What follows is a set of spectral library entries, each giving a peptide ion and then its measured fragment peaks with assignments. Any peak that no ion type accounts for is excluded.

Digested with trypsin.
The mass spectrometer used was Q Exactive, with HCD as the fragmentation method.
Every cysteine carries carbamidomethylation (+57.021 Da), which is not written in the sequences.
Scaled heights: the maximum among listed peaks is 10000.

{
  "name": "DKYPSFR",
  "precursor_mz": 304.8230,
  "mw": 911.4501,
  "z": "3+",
  "peaks": [[70.066, 10000, "imm P"], [84.081, 800, "imm K-NH3"], [88.040, 1774, "a1"], [112.087, 257, "imm R-NH3"], [120.081, 1082, "imm F"], [136.075, 1729, "imm Y"], [158.092, 562, "y1-NH3"], [161.596, 257, "y2++"], [175.118, 2328, "y1"], [226.118, 992, "b2-H2O"], [244.128, 1794, "b2"], [253.638, 410, "y4++"], [298.819, 689, "precursor-H2O+++"], [299.154, 757, "precursor-H2O+++ M+1"], [322.186, 3523, "y2"], [326.164, 265, "y5-H2O++"], [379.198, 332, "a3"], [389.179, 1647, "b3-H2O"], [390.216, 113, "y6-H2O++"], [391.208, 572, "y3-H2O"], [407.191, 3171, "b3"], [409.217, 3757, "y3"], [488.260, 756, "y4-H2O"], [504.243, 219, "b4"], [506.270, 790, "y4"], [651.316, 130, "y5-H2O"]]
}
Probability: 99%